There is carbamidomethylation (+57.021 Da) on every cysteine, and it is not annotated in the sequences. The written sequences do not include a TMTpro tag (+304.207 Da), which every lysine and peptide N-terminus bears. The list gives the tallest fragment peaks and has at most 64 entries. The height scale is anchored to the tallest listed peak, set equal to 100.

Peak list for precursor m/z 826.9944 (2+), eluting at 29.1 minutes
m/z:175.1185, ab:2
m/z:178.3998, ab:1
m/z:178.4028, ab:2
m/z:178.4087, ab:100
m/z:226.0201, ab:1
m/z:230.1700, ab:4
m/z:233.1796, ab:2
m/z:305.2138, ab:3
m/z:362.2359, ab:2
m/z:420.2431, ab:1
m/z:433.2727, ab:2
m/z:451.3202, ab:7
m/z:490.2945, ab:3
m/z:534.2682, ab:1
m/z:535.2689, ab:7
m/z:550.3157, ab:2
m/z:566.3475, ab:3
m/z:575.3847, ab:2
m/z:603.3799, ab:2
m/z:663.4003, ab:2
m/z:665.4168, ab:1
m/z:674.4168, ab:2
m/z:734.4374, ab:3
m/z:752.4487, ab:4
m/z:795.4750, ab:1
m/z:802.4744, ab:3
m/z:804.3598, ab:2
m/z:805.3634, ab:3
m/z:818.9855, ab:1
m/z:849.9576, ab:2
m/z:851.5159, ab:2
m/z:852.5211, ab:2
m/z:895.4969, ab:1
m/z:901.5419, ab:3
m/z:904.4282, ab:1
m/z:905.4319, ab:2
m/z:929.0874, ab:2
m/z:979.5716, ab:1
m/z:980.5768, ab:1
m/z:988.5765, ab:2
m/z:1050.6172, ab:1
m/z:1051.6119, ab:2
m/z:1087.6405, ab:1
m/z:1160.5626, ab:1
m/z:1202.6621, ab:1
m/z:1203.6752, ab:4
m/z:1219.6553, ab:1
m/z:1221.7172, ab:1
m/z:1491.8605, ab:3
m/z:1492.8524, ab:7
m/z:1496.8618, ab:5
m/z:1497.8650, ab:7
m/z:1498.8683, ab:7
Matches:
1. GAGIAQVSVDK | very strong, 99%
Calculated mass: 1651.9754 Da
Cleavages seen: 10 of 10
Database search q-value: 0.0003
Protein match: Trifunctional enzyme subunit alpha, mitochondrial (HADHA, P40939)
Location: 373-383
Organism: Homo sapiens
Measured neutral mass: 1651.974 Da
Order taken from the database: none
Assigned peaks: {"305.21": "whole tag", "362.24": "b1", "433.27": "b2", "451.32": "y1", "490.29": "b3", "566.35": "y2", "575.38": "a4", "603.38": "b4", "665.42": "y3", "674.42": "b5", "734.44": "y4-H2O", "752.45": "y4", "802.47": "b6", "851.52": "y5", "901.54": "b7", "979.57": "y6", "980.58": "y6 iso1", "988.58": "b8", "1050.62": "y7", "1087.64": "b9", "1202.66": "b10"}

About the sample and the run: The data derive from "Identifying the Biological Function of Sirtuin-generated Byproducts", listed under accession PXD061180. organism=Homo sapiens. Conditions of this sample: strain: HCT116; material: cell lysate; extract: soluble fraction after 48-58 °C heat gradient; multiplexed treatments: water control, O-acetyl-ADP-ribose, ADP-ribose, nicotinamide, NAD, AMP (1 mM each). Proteolysis: trypsin. Mass spectrometer: Orbitrap Fusion Lumos. Fragmentation method: HCD.